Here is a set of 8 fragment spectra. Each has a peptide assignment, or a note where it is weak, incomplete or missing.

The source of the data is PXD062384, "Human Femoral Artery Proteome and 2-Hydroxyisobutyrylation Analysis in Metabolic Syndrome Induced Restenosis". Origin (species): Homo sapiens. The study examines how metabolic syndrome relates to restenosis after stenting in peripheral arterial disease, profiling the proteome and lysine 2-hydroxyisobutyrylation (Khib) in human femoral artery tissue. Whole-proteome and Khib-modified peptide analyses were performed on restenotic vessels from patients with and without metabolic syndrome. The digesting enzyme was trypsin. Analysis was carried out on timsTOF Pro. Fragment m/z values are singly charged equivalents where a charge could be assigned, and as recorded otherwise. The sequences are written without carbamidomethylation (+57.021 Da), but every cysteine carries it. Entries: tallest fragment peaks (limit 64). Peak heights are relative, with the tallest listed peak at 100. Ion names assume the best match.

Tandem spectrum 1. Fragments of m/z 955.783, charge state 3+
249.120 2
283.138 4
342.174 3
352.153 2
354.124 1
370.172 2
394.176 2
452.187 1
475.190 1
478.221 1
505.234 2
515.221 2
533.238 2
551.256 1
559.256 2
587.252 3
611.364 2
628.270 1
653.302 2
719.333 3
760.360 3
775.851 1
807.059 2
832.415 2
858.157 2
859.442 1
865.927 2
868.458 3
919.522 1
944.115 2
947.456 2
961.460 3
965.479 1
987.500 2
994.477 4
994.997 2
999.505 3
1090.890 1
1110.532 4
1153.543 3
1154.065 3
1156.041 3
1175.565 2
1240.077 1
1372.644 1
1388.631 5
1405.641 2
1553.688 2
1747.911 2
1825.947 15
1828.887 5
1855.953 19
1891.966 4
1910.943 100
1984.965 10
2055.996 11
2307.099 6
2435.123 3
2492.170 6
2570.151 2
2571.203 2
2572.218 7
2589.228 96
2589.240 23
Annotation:
- y5, 611.364
- y7, 868.458
- y8, 999.505
- y15, 1828.887
- y17, 1984.965
- y18, 2055.996
- y20(2+), 1153.543
- b5, 559.256
- y9-NH3, 1110.532
- y16-NH3, 1910.943
- y23-NH3, 2571.203
- b6-H2O, 628.270
- a2, 249.120
- internal PGQ, 283.138
- internal PGQS, 370.172
- internal PGQSY, 533.238
- y23-NH3 M+1, 2572.218
Rank 1: FEPGQSYAGVVQYSHSQMQEHVSLR with an M+1 precursor 30%; FEPGQSYAGVVQ[+0.9840]YSHSQMQEHVSLR 5%; FEPGQSYAGVVQYSHSQ[+0.9840]MQEHVSLR 5%

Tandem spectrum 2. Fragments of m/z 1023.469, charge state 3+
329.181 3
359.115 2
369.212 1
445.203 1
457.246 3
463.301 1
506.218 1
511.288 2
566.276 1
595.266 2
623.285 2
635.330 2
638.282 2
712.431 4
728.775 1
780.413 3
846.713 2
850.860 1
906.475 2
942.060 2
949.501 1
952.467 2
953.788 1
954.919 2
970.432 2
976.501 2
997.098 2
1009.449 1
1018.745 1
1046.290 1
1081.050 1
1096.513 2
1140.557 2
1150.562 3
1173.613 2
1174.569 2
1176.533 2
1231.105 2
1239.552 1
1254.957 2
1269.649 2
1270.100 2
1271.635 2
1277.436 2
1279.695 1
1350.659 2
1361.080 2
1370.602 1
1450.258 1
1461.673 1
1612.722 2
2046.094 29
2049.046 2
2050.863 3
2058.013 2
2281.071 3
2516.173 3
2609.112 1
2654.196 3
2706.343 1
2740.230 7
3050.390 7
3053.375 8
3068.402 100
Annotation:
- y11, 1269.649
- y11(2+), 635.330
- y22, 2516.173
- y24, 2740.230
- y24(2+), 1370.602
- b3, 329.181
- b18, 2050.863
- b26(2+), 1461.673
- precursor, 3068.402
Rank 1: TNISDEESEQATEMLVHNAQNLMQSVK and a sodium ion in place of a proton (+21.982 Da), position not fixed by the fragments 40%

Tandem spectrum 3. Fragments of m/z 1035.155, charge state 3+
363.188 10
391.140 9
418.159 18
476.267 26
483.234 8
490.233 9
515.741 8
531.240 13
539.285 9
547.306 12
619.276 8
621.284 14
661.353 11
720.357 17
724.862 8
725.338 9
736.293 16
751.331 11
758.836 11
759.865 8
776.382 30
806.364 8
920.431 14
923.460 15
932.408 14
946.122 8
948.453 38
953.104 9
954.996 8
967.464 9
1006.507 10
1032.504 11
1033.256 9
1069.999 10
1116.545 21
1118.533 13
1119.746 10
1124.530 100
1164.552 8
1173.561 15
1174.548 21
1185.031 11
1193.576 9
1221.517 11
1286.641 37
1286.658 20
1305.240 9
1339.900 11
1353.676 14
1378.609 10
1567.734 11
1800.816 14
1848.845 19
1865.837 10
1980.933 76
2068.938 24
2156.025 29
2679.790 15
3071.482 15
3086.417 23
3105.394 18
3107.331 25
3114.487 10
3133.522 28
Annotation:
- y3, 363.188
- y4, 476.267
- y5, 547.306
- y6, 661.353
- y7, 776.382
- y8, 923.460
- y10, 1124.530
- y14, 1567.734
- y20, 2156.025
- b6, 720.357
- b8, 948.453
- b10, 1116.545
- b11, 1173.561
- b12, 1286.641
- y16-NH3, 1800.816
- y20-NH3(2+), 1069.999
- b5-H2O, 539.285
- b17-H2O, 1848.845
- internal SSEN, 418.159
Rank 1: VITN[+0.9840]QYNNPAGLYSSENISNFN[+0.9840]NALESK 55%; VITNQ[+0.9840]YNNPAGLYSSENISNFN[+0.9840]NALESK 10%; VITNQYNN[+0.9840]PAGLYSSENISNFN[+0.9840]NALESK 10%; VITNQYN[+0.9840]NPAGLYSSENISNFN[+0.9840]NALESK 5%

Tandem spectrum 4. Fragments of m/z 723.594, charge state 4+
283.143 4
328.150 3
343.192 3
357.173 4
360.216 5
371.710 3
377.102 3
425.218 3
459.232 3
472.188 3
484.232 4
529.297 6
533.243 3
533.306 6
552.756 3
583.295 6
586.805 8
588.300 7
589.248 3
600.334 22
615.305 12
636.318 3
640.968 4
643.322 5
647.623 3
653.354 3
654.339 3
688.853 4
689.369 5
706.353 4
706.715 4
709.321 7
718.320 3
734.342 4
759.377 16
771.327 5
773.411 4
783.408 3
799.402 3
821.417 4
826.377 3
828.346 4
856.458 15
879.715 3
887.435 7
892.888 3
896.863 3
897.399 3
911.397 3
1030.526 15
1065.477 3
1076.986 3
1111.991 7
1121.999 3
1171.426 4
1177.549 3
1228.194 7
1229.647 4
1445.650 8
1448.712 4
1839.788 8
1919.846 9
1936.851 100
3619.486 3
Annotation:
- y5, 709.321
- y8, 1065.477
- y8(2+), 533.243
- y17, 1839.788
- y18, 1936.851
- b5, 529.297
- b6, 600.334
- b10, 856.458
- y17-H2O(2+), 911.397
- y18-NH3, 1919.846
- b7-H2O, 653.354
- b7-NH3, 654.339
Rank 1: TSIVQAAAGGVPGGGSN[+0.9840]N[+0.9840]GKTPVCHQCHK 65%

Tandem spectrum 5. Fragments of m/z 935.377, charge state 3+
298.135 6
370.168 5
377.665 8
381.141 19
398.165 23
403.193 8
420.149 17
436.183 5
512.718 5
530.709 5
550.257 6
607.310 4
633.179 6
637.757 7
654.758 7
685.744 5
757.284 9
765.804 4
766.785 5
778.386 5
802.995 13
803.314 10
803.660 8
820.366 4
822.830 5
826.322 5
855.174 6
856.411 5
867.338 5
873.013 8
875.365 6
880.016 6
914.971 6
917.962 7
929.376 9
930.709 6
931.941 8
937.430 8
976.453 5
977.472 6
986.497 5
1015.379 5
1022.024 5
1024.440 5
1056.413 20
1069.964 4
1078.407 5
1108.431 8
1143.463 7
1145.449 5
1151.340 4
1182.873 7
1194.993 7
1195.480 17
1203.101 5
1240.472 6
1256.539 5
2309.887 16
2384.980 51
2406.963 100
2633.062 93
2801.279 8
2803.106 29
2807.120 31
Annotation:
- y3, 436.183
- y8, 1056.413
- y9, 1143.463
- y10, 1256.539
- y20, 2309.887
- y21, 2406.963
- y23, 2633.062
- b4, 398.165
- b8, 778.386
- y21-H2O(2+), 1194.993
- y21-NH3(2+), 1195.480
- b4-NH3, 381.141
- precursor-H2O(3+), 929.376
- internal PEPPVS, 607.310
Rank 1: GNPEPPVSGEMDDNSLSPEACYECK plus a sodium ion in place of a proton (+21.982 Da), site not determined 40%

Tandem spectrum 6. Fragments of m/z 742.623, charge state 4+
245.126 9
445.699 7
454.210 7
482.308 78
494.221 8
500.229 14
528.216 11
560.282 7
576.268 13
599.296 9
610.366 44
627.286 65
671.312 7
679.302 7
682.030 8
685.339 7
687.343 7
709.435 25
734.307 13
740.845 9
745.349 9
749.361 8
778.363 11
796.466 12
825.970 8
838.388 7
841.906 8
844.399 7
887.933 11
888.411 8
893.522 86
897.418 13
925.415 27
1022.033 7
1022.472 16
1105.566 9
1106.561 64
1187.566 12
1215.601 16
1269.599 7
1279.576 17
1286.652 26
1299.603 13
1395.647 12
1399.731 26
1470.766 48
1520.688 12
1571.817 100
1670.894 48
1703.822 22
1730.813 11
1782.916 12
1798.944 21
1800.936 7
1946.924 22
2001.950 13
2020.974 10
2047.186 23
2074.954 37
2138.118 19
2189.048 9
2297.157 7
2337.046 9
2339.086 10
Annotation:
- y4, 482.308
- y5, 610.366
- y6, 709.435
- y7, 796.466
- y8, 893.522
- y11, 1215.601
- y12, 1286.652
- y13, 1399.731
- y14, 1470.766
- y15, 1571.817
- y16, 1670.894
- y17, 1798.944
- y19(2+), 1022.033
- b5, 528.216
- b6, 627.286
- b8, 838.388
- b9, 925.415
- b10, 1022.472
- b14(2+), 749.361
- b20, 2074.954
- y11-H2O(2+), 599.296
- b9-H2O(2+), 454.210
- b11-H2O(2+), 576.268
- b12-H2O, 1279.576
- b14-NH3(2+), 740.845
- a9, 897.418
- internal PF, 245.126
- internal PNSPFQ, 671.312
Rank 1: FGGEHVPNSPFQVTALAGDQPSVQPPLR plus a sodium ion in place of a proton (+21.982 Da), site not determined 90%

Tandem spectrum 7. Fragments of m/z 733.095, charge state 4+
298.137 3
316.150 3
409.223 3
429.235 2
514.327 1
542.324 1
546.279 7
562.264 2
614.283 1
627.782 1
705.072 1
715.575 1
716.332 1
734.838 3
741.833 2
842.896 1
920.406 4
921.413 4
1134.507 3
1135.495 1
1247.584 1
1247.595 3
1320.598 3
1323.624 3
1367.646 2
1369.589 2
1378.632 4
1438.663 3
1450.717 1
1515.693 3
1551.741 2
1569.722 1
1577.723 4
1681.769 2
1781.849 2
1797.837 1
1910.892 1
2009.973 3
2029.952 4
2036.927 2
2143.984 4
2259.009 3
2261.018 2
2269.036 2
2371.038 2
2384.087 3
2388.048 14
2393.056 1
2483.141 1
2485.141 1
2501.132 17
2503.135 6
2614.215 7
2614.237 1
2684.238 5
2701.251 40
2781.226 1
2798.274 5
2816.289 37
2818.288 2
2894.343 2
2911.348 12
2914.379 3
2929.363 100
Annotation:
- y3, 409.223
- y4, 546.279
- y7, 920.406
- y9, 1134.507
- y10, 1247.584
- y11, 1378.632
- y12, 1515.693
- y17, 2143.984
- y18, 2259.009
- y19, 2388.048
- y20, 2501.132
- y21, 2614.215
- y22, 2701.251
- y23, 2816.289
- b3, 316.150
- b4, 429.235
- b5, 542.324
- b13, 1551.741
- b16, 1910.892
- b17, 2009.973
- b20, 2384.087
- y19-NH3, 2371.038
- y20-H2O, 2483.141
- y22-NH3, 2684.238
- y23-H2O, 2798.274
- b3-H2O, 298.137
- b21-H2O, 2503.135
- a5, 514.327
- precursor, 2929.363
Rank 1: IDSLLEN[+0.9840]DRQQTHMLDVMQDHFSR 75%; IDSLLENDRQ[+0.9840]QTHMLDVMQDHFSR 10%; IDSLLENDRQQ[+0.9840]THMLDVMQDHFSR 10%

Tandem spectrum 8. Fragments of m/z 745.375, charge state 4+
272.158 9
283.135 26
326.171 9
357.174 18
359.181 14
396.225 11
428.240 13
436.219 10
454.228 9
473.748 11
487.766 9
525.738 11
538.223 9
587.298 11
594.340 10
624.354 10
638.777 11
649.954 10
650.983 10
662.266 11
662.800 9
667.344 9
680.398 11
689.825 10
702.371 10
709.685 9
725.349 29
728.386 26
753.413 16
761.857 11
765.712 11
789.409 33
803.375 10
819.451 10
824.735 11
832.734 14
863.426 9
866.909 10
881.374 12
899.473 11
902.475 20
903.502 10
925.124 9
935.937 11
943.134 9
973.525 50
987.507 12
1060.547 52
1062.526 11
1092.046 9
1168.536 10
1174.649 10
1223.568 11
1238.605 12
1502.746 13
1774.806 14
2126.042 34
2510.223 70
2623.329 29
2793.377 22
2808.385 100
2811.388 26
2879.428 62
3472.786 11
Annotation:
- y6, 702.371
- y7, 789.409
- y8, 902.475
- y9, 973.525
- y10, 1060.547
- y14(2+), 728.386
- y20(2+), 1062.526
- y27, 2808.385
- y28, 2879.428
- b4, 357.174
- b7-H2O, 667.344
- internal PNAL, 396.225
Rank 1: VADALTNAVAHVDDMPNALSALSD[-18.0106]LHAHK 30%